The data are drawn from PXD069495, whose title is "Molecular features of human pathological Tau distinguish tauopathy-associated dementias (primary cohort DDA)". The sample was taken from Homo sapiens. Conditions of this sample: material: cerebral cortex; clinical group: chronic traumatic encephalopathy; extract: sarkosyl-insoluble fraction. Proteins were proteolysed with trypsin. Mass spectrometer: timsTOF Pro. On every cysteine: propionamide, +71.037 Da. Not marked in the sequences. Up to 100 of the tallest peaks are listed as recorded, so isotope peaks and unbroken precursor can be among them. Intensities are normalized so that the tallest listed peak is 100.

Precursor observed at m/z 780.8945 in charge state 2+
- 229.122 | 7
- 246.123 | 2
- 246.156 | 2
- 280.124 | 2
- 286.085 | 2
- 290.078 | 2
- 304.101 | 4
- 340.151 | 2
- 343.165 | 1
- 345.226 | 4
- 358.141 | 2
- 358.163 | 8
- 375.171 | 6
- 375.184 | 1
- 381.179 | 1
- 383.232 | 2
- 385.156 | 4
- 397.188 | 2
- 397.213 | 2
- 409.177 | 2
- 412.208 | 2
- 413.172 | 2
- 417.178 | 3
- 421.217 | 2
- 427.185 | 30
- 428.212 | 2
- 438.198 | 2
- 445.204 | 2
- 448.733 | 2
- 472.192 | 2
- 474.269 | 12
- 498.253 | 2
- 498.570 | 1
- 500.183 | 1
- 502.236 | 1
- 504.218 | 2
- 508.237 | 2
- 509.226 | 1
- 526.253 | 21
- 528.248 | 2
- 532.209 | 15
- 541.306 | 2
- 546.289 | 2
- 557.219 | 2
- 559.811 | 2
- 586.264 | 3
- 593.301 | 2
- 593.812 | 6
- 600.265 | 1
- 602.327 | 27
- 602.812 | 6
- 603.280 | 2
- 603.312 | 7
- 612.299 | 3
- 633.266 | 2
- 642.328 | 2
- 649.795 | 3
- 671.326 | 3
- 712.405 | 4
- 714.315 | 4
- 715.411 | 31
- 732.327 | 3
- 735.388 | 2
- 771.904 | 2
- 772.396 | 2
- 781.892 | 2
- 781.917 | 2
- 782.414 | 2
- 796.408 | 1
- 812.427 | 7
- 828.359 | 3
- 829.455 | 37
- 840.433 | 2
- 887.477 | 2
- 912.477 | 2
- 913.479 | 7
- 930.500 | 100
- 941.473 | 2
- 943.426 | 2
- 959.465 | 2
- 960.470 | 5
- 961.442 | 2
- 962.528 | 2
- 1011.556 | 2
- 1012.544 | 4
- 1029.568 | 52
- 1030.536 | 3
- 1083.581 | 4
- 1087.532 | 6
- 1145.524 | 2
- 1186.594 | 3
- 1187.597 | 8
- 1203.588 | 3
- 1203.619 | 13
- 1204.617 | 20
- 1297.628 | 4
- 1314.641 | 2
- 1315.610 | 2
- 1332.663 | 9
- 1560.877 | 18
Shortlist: {"DLECVTNLQEVAR": 0.99}
Calculated monoisotopic mass: 1559.7614 Da
Precursor error: +8.4 ppm
Share of listed intensity explained: 58%
Bonds covered: 10 of 12
Protein match: Lysosomal protective protein (CTSA, P10619)
Species: Homo sapiens
Observed mass: 1559.774 Da
Residues the ladder does not order: D1-L2, A12-R13
Annotation:
- 229.12: b2
- 246.16: y2
- 340.15: b3-H2O
- 345.23: y3
- 358.16: b3
- 375.17: CVT internal
- 417.18: LEC internal
- 428.21: QEVA internal
- 474.27: y4
- 532.21: b4
- 602.33: y5
- 714.32: b6-H2O
- 715.41: y6
- 732.33: b6
- 812.43: y7-NH3
- 828.36: b7-H2O
- 829.46: y7
- 913.48: y8-NH3
- 930.50: y8
- 1011.56: y9-H2O
- 1012.54: y9-NH3
- 1029.57: y9
- 1186.59: y10-NH3
- 1203.62: y10
- 1314.64: y11-H2O
- 1332.66: y11